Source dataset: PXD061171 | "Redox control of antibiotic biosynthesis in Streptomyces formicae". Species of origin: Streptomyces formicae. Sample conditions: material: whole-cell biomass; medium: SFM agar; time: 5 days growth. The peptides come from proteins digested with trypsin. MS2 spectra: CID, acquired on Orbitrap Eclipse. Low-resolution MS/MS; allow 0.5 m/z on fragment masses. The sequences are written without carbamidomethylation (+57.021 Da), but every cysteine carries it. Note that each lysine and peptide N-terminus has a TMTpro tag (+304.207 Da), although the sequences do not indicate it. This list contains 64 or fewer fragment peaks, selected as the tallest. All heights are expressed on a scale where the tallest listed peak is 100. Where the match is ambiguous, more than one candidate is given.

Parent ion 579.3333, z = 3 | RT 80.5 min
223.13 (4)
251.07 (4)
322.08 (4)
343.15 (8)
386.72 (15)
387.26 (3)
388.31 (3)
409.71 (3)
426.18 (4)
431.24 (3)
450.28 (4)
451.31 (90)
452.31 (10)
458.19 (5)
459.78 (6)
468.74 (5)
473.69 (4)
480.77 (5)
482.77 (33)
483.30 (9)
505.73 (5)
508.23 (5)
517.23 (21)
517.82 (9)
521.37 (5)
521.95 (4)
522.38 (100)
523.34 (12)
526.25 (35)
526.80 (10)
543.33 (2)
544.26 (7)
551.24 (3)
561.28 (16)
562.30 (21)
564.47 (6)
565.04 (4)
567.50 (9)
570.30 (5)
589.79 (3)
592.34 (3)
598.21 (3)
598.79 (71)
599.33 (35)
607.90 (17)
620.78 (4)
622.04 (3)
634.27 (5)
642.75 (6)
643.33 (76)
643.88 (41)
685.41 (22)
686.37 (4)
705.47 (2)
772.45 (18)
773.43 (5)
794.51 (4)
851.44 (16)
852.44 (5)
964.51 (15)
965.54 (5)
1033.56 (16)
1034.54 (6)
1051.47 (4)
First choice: LNFDGISYAK
Confidence in the match: firm
Monoisotopic mass: 1734.9802 Da
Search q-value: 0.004
Observed mass: 1734.978 Da
Specificity: one end was not made by the enzyme
Order not shown by the fragments: L1-D4
Annotation: y1 451.31 | y2 522.38 | y3 685.41 | y3 2+ 343.15 | y4 772.45 | y4 2+ 386.72 | b4 794.51 | b5 851.44 | b5 2+ 426.18 | b6 964.51 | b6 2+ 482.77 | b7 2+ 526.25 | b8 2+ 607.90 | b9 2+ 643.33 | b7-H2O 1033.56 | b7-H2O 2+ 517.23 | b8-H2O 2+ 598.79 | y1 iso1 452.31 | y2 iso1 523.34 | y3 iso1 686.37 | y4 iso1 773.43 | b5 iso1 852.44 | b6 iso1 965.54